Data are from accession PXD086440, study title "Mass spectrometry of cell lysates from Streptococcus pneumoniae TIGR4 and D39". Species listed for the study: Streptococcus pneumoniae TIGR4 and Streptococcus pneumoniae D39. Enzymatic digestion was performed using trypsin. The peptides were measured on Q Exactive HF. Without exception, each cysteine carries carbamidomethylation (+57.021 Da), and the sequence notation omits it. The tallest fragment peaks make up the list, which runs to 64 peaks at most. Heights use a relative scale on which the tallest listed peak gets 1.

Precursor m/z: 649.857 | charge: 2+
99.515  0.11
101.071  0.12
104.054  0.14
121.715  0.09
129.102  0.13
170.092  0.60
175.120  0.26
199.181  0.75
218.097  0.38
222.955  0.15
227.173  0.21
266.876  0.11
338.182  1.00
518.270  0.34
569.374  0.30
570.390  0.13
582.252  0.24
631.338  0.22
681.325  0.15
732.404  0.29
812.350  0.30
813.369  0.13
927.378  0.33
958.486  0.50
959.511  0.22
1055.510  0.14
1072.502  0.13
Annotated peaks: 175.120 = y1 +R | 518.270 = y5 | 732.404 = y7 +TI | 227.173 = b2 +LI | 1055.510 = y10-17 | 199.181 = a2 | 101.071 = Q immonium
First choice: LINPETIGQASR - 0.90
Mods: none
Formula: C55H95N17O19
Calculated monoisotopic mass: 1297.6990 Da
Source protein: tRNA uridine 5-carboxymethylaminomethyl modification enzyme MnmG (mnmG, Q04MU9)
Protein positions: 595-606
Precursor neutral mass: 1297.699 Da
Residues whose order the peaks leave open: N3-E5, T6-I7, G8-S11